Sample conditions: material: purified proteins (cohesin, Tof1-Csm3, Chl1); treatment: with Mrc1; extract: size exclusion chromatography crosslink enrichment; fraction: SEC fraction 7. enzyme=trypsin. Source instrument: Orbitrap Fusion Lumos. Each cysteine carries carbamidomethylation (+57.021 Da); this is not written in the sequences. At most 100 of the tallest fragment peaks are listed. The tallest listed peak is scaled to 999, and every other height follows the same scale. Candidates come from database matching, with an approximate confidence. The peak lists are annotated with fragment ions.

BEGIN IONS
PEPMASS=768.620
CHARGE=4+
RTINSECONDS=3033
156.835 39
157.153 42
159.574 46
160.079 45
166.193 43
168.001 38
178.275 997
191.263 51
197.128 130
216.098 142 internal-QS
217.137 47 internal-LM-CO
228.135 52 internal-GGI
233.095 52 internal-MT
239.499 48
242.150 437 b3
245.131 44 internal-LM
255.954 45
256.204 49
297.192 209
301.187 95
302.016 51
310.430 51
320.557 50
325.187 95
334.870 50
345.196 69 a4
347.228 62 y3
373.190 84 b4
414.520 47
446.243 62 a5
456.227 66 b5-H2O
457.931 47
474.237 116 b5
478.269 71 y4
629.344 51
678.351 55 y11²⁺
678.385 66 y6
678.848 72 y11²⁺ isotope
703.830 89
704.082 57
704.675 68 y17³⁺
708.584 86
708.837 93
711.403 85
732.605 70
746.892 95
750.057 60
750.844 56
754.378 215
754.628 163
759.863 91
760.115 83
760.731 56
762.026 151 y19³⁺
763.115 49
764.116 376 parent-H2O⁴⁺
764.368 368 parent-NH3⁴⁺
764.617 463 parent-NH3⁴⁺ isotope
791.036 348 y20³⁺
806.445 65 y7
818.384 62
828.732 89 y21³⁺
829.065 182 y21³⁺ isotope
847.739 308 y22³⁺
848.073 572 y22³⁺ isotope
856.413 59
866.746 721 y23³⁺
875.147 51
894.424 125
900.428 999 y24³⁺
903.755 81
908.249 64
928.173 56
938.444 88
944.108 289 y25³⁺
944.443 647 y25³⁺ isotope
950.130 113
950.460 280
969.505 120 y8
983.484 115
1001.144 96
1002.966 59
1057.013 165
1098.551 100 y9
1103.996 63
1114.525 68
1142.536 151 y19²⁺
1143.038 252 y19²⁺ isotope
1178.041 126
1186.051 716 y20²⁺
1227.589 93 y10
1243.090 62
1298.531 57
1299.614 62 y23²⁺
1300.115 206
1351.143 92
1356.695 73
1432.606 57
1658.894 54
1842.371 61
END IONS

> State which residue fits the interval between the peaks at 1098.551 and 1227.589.
Delta = 129.038; match: glutamate (E) (residue mass 129.043).

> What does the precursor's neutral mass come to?
With 1.00728 as the proton mass, (m/z − 1.00728) × 4 = 3070.451 Da.

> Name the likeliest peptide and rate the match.
1. AGLMTGGISGDANNRWDKEEYQSLMSLK	99%

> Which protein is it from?
Structural maintenance of chromosomes protein 1 (SMC1, P32908), residues 662 to 689.